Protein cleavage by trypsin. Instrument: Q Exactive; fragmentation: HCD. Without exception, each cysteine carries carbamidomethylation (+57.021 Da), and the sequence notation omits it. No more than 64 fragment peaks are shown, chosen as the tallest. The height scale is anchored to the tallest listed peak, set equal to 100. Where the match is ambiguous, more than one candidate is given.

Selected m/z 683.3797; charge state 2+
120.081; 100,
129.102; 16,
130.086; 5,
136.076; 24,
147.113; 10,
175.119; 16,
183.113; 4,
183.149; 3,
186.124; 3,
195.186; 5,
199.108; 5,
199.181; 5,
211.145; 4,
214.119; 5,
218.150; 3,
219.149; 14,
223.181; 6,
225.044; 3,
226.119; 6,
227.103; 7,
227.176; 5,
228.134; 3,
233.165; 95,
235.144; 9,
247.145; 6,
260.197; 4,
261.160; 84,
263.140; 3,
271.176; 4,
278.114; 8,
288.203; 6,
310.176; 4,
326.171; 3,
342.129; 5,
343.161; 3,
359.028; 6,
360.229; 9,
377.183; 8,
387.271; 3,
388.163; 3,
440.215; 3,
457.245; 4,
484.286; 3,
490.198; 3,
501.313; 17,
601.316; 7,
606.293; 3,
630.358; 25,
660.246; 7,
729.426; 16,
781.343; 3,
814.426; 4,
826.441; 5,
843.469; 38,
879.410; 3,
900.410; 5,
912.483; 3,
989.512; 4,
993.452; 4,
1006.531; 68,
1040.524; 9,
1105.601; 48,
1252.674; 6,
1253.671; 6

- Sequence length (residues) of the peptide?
  11 residues long.

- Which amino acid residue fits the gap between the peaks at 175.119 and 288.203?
  Spacing 113.084 -> leucine or isoleucine (L/I), residue mass 113.084.

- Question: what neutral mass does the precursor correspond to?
  Mass (neutral) 1364.745 Da, computed as (m/z − 1.00728) × 2.

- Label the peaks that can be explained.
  {"y1+ +R": 175.119, "y2+ +I": 288.203, "y3+ +V": 387.271, "y4+ +N": 501.313, "y5+ +E": 630.358, "y6+ +V": 729.426, "y7+ +N": 843.469, "y8+ +Y": 1006.531, "y9+ +V": 1105.601, "y10+ +F": 1252.674, "b2+ +IF": 261.160, "b3+ +V": 360.229, "y2-NH3+": 271.176, "y4-NH3+": 484.286, "y7-NH3+": 826.441, "y8-NH3+": 989.512, "a2+": 233.165, "internal NV-CO": 186.124, "internal NV": 214.119, "internal FV-CO": 219.149, "internal VY-CO": 235.144, "internal FV": 247.145, "internal VY": 263.140, "internal YN": 278.114, "internal NVE": 343.161, "internal VYN": 377.183, "imm(F)": 120.081, "imm(Y)": 136.076, "y10+ M+1": 1253.671}

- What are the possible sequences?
  - IFVYNVENVIR	99%

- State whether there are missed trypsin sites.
  It has none.

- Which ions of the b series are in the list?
  b2 and b3.

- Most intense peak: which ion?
  What appears at m/z 120.081 is imm(F), namely the immonium ion of phenylalanine.